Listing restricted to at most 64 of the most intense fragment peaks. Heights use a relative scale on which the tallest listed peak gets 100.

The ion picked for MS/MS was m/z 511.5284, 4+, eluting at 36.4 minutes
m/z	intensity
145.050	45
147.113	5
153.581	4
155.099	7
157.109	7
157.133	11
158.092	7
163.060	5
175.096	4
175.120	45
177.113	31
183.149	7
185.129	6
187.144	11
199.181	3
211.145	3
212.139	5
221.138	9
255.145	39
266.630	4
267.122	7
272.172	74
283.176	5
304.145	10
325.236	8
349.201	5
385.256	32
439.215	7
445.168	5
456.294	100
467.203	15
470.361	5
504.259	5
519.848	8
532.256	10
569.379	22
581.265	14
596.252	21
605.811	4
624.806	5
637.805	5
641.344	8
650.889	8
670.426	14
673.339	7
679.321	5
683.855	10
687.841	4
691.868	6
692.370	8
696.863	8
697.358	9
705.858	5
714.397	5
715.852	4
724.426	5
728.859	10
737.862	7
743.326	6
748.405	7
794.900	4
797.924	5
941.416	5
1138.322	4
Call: RM[Oxidation]YEFFDRLVTLALPR
Probability correct: 0.99
Chemical formula: C94H147N25O24S
Calculated monoisotopic mass: 2042.0772 Da
Backbone bonds with an ion: 12 of 15
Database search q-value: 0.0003
Protein match: Large ribosomal subunit protein uL5 (rplE, A0A0K2G9J7)
Position in protein: 131-146
Species: Nitrospira moscoviensis
Residues the ladder does not order: R1-M2, Y3-E4, F6-D7
Peaks accounted for:
y4	456.294
y2	272.172
y1	175.120
y2-NH3	255.145
y3	385.256
y5	569.379
b4	596.252
y6	670.426
b8²⁺	581.265
int. LA-CO	157.133
b11-H2O²⁺	728.859
b4-CH4SO	532.256
b2	304.145
y9²⁺	519.848
y11²⁺	650.889
b11²⁺	737.862
int. LP-CO	183.149
y1-H2O	157.109
a3	439.215
y1-NH3	158.092
b5	743.326
int. LA	185.129
b9²⁺	637.805
b5-CH4SO	679.321
b7-CH4SO	941.416
y12²⁺	724.426
int. LP	211.145

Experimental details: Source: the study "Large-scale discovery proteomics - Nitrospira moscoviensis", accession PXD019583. Species sampled: Nitrospira moscoviensis. Conditions of this sample: strain: M-1; genome: NZ_CP011801.1; material: cells; medium: NOB mineral salts medium with nitrite; setting: membrane bioreactor, steady state; extract: membrane protein fraction (DDM solubilised). Digested with trypsin. MS used: Q Exactive.